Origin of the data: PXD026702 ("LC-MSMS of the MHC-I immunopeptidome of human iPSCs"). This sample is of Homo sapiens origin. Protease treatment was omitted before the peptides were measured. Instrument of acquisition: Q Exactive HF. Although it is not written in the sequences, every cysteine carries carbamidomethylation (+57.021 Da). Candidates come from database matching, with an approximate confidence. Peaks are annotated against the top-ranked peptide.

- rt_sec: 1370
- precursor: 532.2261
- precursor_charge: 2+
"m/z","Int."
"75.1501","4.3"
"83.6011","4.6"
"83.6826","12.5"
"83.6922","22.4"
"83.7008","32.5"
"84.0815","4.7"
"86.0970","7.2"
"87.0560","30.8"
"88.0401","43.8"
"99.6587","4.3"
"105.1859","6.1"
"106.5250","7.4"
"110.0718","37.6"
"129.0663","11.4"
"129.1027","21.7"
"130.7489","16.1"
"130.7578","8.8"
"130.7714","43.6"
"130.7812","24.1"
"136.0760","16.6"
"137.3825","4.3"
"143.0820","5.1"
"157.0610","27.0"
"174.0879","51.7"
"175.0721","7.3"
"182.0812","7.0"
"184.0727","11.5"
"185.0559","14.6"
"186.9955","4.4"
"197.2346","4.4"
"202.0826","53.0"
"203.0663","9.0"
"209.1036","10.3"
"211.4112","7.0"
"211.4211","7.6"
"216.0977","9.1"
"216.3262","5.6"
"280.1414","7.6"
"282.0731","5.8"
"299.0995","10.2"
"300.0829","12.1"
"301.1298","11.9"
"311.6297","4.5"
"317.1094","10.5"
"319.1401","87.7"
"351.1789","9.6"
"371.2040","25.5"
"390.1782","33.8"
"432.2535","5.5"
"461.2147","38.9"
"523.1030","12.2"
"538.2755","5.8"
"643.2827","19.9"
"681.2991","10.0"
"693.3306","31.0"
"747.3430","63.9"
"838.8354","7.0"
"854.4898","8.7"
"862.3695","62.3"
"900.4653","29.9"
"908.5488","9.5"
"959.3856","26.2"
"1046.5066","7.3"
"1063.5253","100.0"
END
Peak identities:
182.0812	y1 +Y
319.1401	y2 +H
390.1782	y3 +A
461.2147	y4 +A
747.3430	y7 +SQA
862.3695	y8 +D
202.0826	b2 +NS
317.1094	b3 +D
301.1298	y2-H2O
643.2827	y6-NH3
184.0727	b2-H2O
185.0559	b2-NH3
299.0995	b3-H2O
300.0829	b3-NH3
87.0560	a1
174.0879	a2
143.0820	int AA
175.0721	int SD-CO
203.0663	int SD
209.1036	int AH
216.0977	int SQ
280.1414	int AAH
351.1789	int AAAH
88.0401	immonium D
110.0718	immonium H
136.0760	immonium Y
Sequence: NSDSQAAAHY [secure, 99%]
Chemical formula: C43H62N14O18
Calculated monoisotopic mass: 1062.4367 Da
Precursor error: +0.9 ppm
Bond coverage: 6 of 9
Protein: Zinc finger protein 385D (ZNF385D, Q9H6B1)
Taxon: Homo sapiens
Observed mass: 1062.438 Da